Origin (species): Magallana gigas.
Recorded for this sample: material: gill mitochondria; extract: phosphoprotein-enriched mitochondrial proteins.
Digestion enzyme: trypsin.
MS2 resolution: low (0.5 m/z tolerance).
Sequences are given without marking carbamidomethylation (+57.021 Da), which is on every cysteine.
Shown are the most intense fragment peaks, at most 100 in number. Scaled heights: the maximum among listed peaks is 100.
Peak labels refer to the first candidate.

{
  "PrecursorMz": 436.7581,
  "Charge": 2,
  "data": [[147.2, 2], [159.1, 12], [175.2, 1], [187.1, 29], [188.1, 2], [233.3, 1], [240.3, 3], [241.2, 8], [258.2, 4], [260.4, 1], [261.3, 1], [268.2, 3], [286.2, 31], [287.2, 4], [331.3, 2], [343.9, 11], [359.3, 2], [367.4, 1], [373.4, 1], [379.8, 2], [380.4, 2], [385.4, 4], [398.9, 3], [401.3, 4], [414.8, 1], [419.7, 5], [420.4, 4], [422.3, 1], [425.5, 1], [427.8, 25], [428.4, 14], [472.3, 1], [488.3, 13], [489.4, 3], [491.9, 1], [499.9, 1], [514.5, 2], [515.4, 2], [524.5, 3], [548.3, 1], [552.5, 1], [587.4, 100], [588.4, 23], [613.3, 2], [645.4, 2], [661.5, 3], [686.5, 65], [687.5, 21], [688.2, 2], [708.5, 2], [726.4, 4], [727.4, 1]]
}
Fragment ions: 488.3 y(4), 587.4 y(5), 686.5 y(6), 343.9 y(6)^2+, 187.1 b(2), 286.2 b(3), 385.4 b(4), 726.4 b(7), 268.2 b(3)-H2O, 159.1 a(2), 258.2 a(3), 427.8 precursor-H2O^2+, 489.4 y(4) iso1, 588.4 y(5) iso1, 687.5 y(6) iso1, 727.4 b(7) iso1
Peptide matches:
1) DAVVDILK, 99%
Molecular formula: C39H69N9O13 | Calculated monoisotopic mass: 871.5015 Da | Precursor mass error: +0.2 ppm | Observed mass: 871.502 Da